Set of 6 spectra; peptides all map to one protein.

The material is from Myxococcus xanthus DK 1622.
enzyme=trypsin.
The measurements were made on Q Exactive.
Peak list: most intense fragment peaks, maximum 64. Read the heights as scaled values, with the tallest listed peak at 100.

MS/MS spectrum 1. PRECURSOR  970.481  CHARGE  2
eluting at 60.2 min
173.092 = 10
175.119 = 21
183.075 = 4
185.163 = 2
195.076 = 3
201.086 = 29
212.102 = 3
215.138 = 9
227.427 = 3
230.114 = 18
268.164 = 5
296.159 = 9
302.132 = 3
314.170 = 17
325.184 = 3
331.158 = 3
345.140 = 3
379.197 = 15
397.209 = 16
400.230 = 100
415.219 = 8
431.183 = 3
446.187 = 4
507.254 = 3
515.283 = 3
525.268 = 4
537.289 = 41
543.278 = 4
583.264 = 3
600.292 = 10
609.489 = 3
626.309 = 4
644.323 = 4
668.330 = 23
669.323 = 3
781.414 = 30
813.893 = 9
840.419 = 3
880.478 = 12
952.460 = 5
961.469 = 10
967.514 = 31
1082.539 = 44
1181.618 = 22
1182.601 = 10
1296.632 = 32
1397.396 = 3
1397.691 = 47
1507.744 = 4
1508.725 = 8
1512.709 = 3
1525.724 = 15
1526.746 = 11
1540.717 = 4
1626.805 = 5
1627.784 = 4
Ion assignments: 400.230 [y4] | 1397.691 [y13] | 1082.539 [y10] | 537.289 [y5] | 1296.632 [y12] | 967.514 [y9] | 781.414 [y7] | 201.086 [b2] | 668.330 [y6] | 1181.618 [y11] | 175.119 [y1] | 230.114 [internal TQ] | 314.170 [b3] | 397.209 [b4-H2O] | 1525.724 [y14] | 880.478 [y8] | 961.469 [p-H2O 2+] | 173.092 [a2] | 215.138 [internal LT] | 296.159 [b3-H2O] | 813.893 [y15 2+] | 1508.725 [y14-NH3] | 415.219 [b4] | 1626.805 [y15] | 1507.744 [y14-H2O] | 183.075 [b2-H2O] | 1540.717 [b14] | 525.268 [b5-H2O] | 626.309 [b6-H2O] | 644.323 [b6] | 543.278 [b5] | 446.187 [internal TQTD] | 345.140 [internal QTD] | 331.158 [internal TQT] | 212.102 [internal TQ-H2O] | 840.419 [b8-H2O] | 515.283 [a5]
Ranked matches:
#1 EALTQTDVDSVLMHPGAR: high

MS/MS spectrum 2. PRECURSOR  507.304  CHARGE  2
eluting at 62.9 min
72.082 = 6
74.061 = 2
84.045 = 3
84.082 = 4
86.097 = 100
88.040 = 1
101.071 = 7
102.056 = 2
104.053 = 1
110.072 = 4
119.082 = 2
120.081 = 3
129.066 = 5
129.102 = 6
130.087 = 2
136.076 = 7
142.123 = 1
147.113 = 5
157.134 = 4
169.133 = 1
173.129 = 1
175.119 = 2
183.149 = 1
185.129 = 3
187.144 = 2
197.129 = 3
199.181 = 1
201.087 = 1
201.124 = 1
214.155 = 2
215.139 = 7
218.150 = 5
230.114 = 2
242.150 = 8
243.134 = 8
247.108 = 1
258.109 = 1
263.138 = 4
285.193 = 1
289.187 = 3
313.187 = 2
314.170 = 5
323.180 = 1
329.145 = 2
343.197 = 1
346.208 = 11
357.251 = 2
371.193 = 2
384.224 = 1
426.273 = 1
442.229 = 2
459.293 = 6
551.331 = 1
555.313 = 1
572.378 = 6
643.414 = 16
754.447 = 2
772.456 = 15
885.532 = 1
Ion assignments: 86.097 [immonium L/I] | 643.414 [y7] | 772.456 [y8] | 346.208 [y4] | 242.150 [b3] | 243.134 [internal IE] | 215.139 [internal IE-CO] | 101.071 [a2] | 459.293 [y5] | 129.102 [y1-H2O] | 572.378 [y6] | 314.170 [internal AIE] | 129.066 [b2] | 147.113 [y1] | 218.150 [y2] | 84.082 [immonium K-NH3] | 157.134 [internal AI-CO] | 185.129 [internal AI] | 289.187 [y3] | 84.045 [immonium E-H2O] | 754.447 [y8-H2O] | 313.187 [internal IGAA] | 130.087 [y1-NH3] | 214.155 [a3] | 102.056 [immonium E] | 442.229 [b5] | 371.193 [b4] | 201.087 [internal EA] | 885.532 [y9] | 201.124 [y2-NH3] | 555.313 [b6] | 343.197 [a4]
Ranked matches:
#1 GAIEALIGAAK: high

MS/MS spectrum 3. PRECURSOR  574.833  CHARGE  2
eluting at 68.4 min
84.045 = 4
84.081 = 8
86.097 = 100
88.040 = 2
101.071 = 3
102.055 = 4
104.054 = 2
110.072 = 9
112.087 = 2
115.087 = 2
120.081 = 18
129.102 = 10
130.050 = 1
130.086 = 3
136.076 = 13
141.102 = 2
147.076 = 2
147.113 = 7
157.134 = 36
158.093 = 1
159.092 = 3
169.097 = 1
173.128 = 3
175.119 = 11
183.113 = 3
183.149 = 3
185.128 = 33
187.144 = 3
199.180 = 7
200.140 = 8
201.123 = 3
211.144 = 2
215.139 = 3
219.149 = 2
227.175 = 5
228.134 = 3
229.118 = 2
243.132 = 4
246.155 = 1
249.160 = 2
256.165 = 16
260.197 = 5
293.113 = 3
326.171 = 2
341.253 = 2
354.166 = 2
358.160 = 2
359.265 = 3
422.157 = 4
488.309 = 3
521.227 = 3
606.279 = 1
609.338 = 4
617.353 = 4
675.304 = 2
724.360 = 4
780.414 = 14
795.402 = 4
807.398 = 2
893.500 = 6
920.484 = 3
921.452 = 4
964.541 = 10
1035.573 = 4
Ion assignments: 86.097 [immonium L/I] | 157.134 [a2] | 185.128 [b2] | 256.165 [b3] | 780.414 [y6] | 136.076 [immonium Y] | 964.541 [y8] | 129.102 [y1-H2O] | 84.081 [immonium K-NH3] | 147.113 [y1] | 893.500 [y7] | 260.197 [y2] | 84.045 [immonium E-H2O] | 1035.573 [y9] | 422.157 [internal YEE] | 617.353 [y5] | 102.055 [immonium E] | 293.113 [internal YE] | 488.309 [y4] | 201.123 [internal EV-CO] | 359.265 [y3] | 521.227 [internal YEEV] | 130.086 [y1-NH3] | 229.118 [internal EV] | 358.160 [internal EEV] | 341.253 [y3-H2O]
Ranked matches:
#1 LAALYEEVLK: high

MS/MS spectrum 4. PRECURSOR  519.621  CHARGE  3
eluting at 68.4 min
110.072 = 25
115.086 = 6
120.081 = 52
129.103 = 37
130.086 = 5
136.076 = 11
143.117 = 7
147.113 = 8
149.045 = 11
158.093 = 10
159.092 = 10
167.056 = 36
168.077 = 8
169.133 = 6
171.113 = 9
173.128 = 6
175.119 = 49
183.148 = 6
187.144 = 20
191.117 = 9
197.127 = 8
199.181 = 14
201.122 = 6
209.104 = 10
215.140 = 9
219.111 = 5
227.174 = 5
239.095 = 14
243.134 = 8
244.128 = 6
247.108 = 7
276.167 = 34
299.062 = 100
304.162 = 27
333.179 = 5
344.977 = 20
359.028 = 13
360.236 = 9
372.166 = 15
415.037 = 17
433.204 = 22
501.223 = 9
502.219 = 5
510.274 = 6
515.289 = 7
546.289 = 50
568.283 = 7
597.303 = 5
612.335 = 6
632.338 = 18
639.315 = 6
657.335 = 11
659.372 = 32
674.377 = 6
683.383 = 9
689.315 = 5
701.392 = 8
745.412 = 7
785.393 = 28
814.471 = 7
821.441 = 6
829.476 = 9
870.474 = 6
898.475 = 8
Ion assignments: 546.289 [y4] | 175.119 [y1] | 659.372 [y5] | 785.393 [b8] | 304.162 [y2] | 110.072 [immonium H] | 433.204 [y3] | 372.166 [b3] | 136.076 [immonium Y] | 657.335 [b6] | 209.104 [b2] | 158.093 [y1-NH3] | 829.476 [y7] | 898.475 [b9] | 568.283 [b5-H2O] | 244.128 [internal TAA]
Ranked matches:
#1 AHYLTAAGLLLEER: high

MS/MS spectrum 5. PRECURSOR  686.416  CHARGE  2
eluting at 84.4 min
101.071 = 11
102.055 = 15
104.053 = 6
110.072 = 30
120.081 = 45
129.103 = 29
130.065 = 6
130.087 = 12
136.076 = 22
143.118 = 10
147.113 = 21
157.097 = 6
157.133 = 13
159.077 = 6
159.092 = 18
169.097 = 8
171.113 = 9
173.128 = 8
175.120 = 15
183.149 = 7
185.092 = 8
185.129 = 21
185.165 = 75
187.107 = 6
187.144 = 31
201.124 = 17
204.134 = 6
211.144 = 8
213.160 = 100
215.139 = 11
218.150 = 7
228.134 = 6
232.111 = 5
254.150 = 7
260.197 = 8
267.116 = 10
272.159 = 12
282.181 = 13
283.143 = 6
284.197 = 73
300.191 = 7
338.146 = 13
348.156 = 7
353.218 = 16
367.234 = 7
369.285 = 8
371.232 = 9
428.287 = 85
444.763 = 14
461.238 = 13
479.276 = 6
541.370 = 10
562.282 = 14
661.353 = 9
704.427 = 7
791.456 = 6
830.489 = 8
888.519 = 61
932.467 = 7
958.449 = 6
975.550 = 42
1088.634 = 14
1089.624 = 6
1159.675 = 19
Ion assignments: 213.160 [b2] | 428.287 [y4] | 185.165 [a2] | 284.197 [b3] | 888.519 [y8] | 975.550 [y9] | 129.103 [y1-H2O] | 136.076 [immonium Y] | 147.113 [y1] | 185.129 [internal LA] | 1159.675 [y11] | 201.124 [internal LS] | 444.763 [y8 2+] | 1088.634 [y10] | 461.238 [internal PSYL] | 157.133 [internal LA-CO] | 282.181 [internal LPA] | 130.087 [y1-NH3] | 272.159 [internal ALS] | 541.370 [y5] | 185.092 [internal SP] | 211.144 [internal LP] | 260.197 [y2] | 173.128 [internal LS-CO] | 169.097 [internal PA] | 348.156 [internal PSY] | 254.150 [internal ALS-H2O] | 183.149 [internal LP-CO] | 704.427 [y6] | 157.097 [internal SP-CO] | 479.276 [y9-H2O 2+]
Ranked matches:
#1 VLALSPSYLPALK: high

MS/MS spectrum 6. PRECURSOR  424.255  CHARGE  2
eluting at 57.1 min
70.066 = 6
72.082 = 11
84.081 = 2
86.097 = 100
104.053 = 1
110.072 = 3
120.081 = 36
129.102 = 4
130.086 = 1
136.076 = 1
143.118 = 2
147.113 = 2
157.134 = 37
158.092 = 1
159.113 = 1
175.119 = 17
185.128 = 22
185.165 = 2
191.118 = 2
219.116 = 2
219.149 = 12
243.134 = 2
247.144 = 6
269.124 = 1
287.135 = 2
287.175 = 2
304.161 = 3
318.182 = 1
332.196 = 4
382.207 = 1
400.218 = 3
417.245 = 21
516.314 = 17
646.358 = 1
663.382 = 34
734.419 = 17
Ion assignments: 86.097 [immonium L/I] | 157.134 [a2] | 120.081 [immonium F] | 663.382 [y5] | 185.128 [b2] | 417.245 [y3] | 734.419 [y6] | 175.119 [y1] | 516.314 [y4] | 219.149 [internal FV-CO] | 72.082 [immonium V] | 247.144 [internal FV] | 332.196 [b3] | 400.218 [y3-NH3] | 304.161 [y2] | 287.135 [y2-NH3] | 243.134 [internal LE] | 158.092 [y1-NH3] | 318.182 [internal AFV] | 646.358 [y5-NH3]
Ranked matches:
#1 LAFVLER: high

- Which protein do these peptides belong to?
  Tetratricopeptide repeat protein (MXAN_3438, Q1D6T8).